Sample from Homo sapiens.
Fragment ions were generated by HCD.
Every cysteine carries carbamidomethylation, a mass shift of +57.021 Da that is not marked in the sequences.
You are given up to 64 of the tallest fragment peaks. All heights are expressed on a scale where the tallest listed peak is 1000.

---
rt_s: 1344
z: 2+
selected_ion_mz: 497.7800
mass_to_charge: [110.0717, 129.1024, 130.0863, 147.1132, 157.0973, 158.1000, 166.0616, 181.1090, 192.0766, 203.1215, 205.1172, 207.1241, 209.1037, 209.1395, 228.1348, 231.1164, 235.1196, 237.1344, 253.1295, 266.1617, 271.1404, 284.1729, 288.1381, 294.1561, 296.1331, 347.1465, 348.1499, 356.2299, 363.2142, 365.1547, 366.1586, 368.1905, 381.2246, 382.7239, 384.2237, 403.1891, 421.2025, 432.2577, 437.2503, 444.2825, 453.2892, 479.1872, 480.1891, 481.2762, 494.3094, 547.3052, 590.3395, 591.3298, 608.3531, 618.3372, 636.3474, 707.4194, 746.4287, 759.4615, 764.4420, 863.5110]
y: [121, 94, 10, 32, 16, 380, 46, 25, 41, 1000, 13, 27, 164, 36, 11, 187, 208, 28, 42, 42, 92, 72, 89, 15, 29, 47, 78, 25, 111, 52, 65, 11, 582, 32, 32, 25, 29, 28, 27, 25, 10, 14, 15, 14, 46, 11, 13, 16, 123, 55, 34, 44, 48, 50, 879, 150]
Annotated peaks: 110.0717 -> immonium H, 129.1024 -> y1-H2O, 130.0863 -> y1-NH3, 147.1132 -> y1, 157.0973 -> int. VG, 203.1215 -> a2, 207.1241 -> int. PH-CO, 228.1348 -> int. NL, 231.1164 -> b2, 235.1196 -> int. PH, 266.1617 -> y2-H2O, 271.1404 -> int. GVN, 284.1729 -> y2, 288.1381 -> b3, 363.2142 -> y3-H2O, 381.2246 -> y3, 382.7239 -> y7 2+, 384.2237 -> int. GVNL, 432.2577 -> y8 2+, 494.3094 -> y4, 591.3298 -> y5-NH3, 608.3531 -> y5, 707.4194 -> y6, 764.4420 -> y7, 863.5110 -> y8
Ranking:
  MVGVNLPHK	0.99
Modified residues: none; Share of listed intensity explained: 73%; Cleavages seen: 8 of 8; Organism: Homo sapiens; Measured neutral mass: 993.545 Da; Stretches of unproven order: none